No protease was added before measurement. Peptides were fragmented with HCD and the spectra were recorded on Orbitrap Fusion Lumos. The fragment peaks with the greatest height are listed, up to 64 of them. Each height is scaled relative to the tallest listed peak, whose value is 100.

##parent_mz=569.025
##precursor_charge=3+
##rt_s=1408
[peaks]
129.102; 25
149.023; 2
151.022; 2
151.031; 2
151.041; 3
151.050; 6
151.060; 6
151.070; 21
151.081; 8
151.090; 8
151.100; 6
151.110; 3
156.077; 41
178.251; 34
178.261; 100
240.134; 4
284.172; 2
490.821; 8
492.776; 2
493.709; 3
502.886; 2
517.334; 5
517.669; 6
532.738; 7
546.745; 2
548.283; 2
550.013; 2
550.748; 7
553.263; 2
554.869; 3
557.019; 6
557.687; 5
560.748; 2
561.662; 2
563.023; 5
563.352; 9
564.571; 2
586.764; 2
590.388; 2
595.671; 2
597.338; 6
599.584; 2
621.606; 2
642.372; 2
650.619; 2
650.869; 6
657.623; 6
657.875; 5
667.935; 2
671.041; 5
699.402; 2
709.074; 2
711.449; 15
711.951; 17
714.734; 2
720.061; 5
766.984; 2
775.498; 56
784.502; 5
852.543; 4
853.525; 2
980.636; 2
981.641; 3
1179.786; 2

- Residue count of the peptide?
  15 amino acid residues.

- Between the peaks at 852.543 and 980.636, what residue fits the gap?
  A residue mass of 128.095, that of lysine (K), matches the observed gap of 128.093.

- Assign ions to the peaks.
  775.498 -> b14(2+) | 156.077 -> y1 | 711.951 -> b13(2+) iso1 | 711.449 -> b13(2+) | 563.352 -> parent-17(3+) | 490.821 -> b9(2+) | 597.338 -> y5 | 563.023 -> parent-18(3+) | 852.543 -> b8 | 554.869 -> b10(2+) | 667.935 -> y11(2+) | 980.636 -> b9 | 590.388 -> b11(2+) | 853.525 -> y7 | 284.172 -> y2 | 550.013 -> y14(3+) | 766.984 -> b14-17(2+)

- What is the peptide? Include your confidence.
    GGQKVRLLKKALEKH	confident